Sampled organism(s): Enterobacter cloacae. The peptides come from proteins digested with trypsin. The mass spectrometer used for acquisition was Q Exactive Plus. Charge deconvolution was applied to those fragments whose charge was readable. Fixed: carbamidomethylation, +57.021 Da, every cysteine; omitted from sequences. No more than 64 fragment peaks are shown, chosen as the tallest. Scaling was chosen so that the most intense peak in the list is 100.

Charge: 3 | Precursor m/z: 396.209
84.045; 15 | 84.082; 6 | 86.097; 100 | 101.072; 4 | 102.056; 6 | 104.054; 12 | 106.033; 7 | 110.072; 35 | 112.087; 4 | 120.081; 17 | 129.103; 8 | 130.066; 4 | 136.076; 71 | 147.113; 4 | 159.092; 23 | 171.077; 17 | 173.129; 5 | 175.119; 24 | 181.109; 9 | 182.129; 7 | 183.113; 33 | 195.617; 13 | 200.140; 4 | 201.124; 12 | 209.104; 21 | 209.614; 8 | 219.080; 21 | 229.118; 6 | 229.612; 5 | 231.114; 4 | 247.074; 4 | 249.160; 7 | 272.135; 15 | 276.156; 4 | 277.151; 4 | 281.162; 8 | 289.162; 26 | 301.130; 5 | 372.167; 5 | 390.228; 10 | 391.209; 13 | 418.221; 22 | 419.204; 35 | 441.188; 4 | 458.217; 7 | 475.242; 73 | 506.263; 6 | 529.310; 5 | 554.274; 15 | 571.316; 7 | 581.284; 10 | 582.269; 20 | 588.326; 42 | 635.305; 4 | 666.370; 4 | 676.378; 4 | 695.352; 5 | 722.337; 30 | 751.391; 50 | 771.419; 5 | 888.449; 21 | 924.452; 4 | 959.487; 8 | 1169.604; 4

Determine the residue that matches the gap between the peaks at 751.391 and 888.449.
A residue mass of 137.059, that of histidine (H), matches the observed gap of 137.058.

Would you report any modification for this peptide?
None.

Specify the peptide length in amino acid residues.
Residue count: 9.

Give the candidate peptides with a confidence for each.
#1 QVAHYLWNR (very high, 99%)

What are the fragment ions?
175.119 y1, 289.162 y2, 475.242 y3, 588.326 y4, 751.391 y5, 888.449 y6, 959.487 y7, 272.135 y2-NH3, 458.217 y3-NH3, 229.612 y3-NH3 2+, 281.162 b3-H2O, 418.221 b4-H2O, 419.204 b4-NH3, 209.614 b4-H2O 2+, 581.284 b5-H2O, 582.269 b5-NH3, 695.352 b6-NH3, 101.072 a1, 200.140 a2, 181.109 internal-AH-CO, 209.104 internal-AH, 301.130 internal-HY, 372.167 internal-AHY, 84.045 immonium Q-NH3, 86.097 immonium L/I, 110.072 immonium H, 112.087 immonium R-NH3, 136.076 immonium Y, 159.092 immonium W

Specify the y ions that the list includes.
y1, y2, y3, y4, y5, y6 and y7.

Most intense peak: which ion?
The annotation at m/z 86.097 is immonium L/I, which stands for the immonium ion of leucine or isoleucine.

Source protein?
tRNA sulfurtransferase (thiI, A0A2T4XZG5), residues 222 to 230.

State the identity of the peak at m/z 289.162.
It is y2 at m/z 289.162: the last 2 residues (NR), charge 1+.